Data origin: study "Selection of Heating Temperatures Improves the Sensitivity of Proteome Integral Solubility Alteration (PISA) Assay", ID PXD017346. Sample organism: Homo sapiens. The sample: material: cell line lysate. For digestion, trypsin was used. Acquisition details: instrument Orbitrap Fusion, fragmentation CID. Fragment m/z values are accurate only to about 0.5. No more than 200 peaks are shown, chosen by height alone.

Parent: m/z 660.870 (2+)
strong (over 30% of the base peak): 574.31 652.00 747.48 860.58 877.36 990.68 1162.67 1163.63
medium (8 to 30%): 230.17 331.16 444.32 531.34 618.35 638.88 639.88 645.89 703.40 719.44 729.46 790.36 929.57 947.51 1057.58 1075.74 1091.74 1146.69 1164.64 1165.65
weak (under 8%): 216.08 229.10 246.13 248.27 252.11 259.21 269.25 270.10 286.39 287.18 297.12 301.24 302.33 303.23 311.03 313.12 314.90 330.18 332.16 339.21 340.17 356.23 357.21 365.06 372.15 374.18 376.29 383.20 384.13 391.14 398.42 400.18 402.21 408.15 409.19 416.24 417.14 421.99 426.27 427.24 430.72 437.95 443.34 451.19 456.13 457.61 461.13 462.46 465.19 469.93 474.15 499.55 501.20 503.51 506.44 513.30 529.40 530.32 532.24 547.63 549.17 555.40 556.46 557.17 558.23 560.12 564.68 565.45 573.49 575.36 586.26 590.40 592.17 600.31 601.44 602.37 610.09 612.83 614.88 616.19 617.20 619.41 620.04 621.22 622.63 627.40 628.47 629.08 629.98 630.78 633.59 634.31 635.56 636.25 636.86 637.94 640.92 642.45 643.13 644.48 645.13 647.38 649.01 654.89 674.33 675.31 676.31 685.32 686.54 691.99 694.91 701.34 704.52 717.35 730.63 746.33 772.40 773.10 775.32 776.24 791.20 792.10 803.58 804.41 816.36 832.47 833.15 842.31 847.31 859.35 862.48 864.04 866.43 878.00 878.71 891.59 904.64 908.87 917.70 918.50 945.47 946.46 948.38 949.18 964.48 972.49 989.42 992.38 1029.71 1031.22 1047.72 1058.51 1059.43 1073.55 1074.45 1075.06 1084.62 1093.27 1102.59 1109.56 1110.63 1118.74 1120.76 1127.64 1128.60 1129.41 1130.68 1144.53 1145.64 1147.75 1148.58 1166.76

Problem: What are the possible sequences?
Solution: (tmt)-TLSSELSQAR, almost certain, 99%

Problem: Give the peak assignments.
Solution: precursor-H2O(2+) (652.00) | b5 (747.48) | y5 (574.31) | y9 (990.68) | y8 (877.36) | b6 (860.58) | b2 (444.32) | b1 (331.16) | b7 (947.51) | b9 (1146.69) | y7 (790.36) | b3 (531.34) | b8 (1075.74) | b4 (618.35) | b8-H2O (1057.58) | y6 (703.40) | b5-H2O (729.46) | a5 (719.44) | b7-H2O (929.57) | a1 (303.23) | y4 (461.13) | b4-H2O (600.31) | b2-H2O (426.27) | a2 (416.24) | y8-H2O (859.35) | y5 iso1 (575.36) | y2-NH3 (229.10) | y3 (374.18) | b3-H2O (513.30) | b7 iso1 (948.38) | b9 iso1 (1147.75) | y5-H2O (556.46) | y2 (246.13) | y9-H2O (972.49) | b3 iso1 (532.24) | b5-H2O iso1 (730.63) | b4-H2O iso1 (601.44) | b8-H2O iso1 (1058.51) | y6 iso1 (704.52) | b4 iso1 (619.41) | y7 iso1 (791.20)

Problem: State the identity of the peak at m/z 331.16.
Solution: Peak at m/z 331.16, assigned b1: the first residue (T), charge 1+.

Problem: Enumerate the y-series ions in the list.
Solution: y2, y3, y4, y5, y6, y7, y8 and y9.

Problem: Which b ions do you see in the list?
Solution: b1, b2, b3, b4, b5, b6, b7, b8 and b9.

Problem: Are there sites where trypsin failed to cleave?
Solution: No missed sites.